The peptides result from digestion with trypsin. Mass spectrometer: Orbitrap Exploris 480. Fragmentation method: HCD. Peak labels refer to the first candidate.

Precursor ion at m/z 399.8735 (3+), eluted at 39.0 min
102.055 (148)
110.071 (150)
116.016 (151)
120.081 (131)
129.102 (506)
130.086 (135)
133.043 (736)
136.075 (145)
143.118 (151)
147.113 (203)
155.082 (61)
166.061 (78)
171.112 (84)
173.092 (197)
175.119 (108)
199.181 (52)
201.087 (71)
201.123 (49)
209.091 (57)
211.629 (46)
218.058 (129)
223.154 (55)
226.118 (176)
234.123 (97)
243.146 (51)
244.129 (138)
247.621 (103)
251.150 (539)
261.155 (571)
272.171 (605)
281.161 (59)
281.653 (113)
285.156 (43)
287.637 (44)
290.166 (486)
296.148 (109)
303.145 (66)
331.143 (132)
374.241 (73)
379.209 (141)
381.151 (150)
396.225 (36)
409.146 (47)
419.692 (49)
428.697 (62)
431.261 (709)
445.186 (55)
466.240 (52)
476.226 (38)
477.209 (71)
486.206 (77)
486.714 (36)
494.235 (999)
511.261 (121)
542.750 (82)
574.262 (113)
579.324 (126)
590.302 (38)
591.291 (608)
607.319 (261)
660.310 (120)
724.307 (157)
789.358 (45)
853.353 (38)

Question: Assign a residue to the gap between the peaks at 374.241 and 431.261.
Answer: For a gap of 57.020, the match is glycine (G), with residue mass 57.021.

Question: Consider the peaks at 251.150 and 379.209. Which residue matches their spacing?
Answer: The step is 128.059; glutamine (Q) has residue mass 128.059 and matches it.

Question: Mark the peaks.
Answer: 110.071 Imm-H, 129.102 y1-H2O, 130.086 y1-NH3, 133.043 Imm-C(cam), 143.118 int GI-CO, 147.113 y1, 171.112 int GI, 218.058 int C(+57.02)G, 223.154 a2, 243.146 y2-H2O, 244.129 y2-NH3, 247.621 b4^2, 251.150 b2, 261.155 y2, 285.156 int GIN, 287.637 y5-NH3^2, 296.148 y5^2, 331.143 int IC(+57.02)G, 374.241 y3, 379.209 b3, 381.151 int HQD, 431.261 y4, 445.186 int C(+57.02)GIN, 466.240 a4, 476.226 b4-H2O, 477.209 b4-NH3, 494.235 b4, 574.262 y5-NH3, 579.324 a5, 591.291 y5, 607.319 b5

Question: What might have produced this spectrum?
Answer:
1. LHQDIC(+57.02)GINK (confident, 99%)